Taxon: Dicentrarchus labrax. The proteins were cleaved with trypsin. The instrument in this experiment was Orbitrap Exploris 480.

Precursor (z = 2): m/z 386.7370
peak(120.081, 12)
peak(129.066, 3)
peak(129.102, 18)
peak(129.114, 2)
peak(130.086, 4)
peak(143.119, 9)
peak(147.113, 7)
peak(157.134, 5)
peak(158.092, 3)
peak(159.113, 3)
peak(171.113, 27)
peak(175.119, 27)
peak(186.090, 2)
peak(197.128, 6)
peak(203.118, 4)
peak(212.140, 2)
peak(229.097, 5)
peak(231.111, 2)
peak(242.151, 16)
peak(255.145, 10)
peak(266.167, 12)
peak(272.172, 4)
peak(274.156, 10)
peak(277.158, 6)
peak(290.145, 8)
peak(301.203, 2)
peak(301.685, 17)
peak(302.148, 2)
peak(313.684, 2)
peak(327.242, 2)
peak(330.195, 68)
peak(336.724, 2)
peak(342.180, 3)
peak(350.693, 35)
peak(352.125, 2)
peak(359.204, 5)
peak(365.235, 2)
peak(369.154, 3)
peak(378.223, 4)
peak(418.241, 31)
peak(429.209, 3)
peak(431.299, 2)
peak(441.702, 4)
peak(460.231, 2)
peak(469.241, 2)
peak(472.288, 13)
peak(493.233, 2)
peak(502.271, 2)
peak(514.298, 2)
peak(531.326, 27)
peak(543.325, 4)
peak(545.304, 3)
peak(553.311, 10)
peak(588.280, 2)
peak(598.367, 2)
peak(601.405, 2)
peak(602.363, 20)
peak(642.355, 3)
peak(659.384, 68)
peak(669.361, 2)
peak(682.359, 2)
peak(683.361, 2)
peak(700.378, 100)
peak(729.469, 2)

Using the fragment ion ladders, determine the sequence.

The precursor ion at m/z 386.7370 carries charge 2+, so its neutral mass is 771.459 Da.

y-ion series, C-terminus onward, starting at 19.018 (water plus a proton):
y1 175.119: +156.101 = R
y2 290.145: +115.026 = D
y3 418.241: +128.096 = K
y4 531.326: +113.085 = L/I
y5 602.363: +71.037 = A
y6 659.384: +57.021 = G
Interval from the last y ion to the full peptide (MH+): 113.08 = L/I

Stepping through the b ions from the N-terminus, beginning from a proton (1.007):
b2 171.113: +170.106 = tentatively A + V, or G + L/I, order unknown
b3 242.151: +71.038 = A

The peptide in the match is LGALKDR, at 771.460 Da by calculation. Caveat: nothing in these steps tells L from I.

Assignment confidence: firm, 99%
Peak annotations: 129.066 int. GA; 129.114 Imm-R; 143.119 a2; 158.092 y1-NH3; 171.113 b2; 175.119 y1; 242.151 b3; 266.167 y4^2+; 290.145 y2; 301.685 y5^2+; 330.195 y6^2+; 378.223 precursor-NH3^2+; 418.241 y3; 514.298 y4-NH3; 531.326 y4; 602.363 y5; 642.355 y6-NH3; 659.384 y6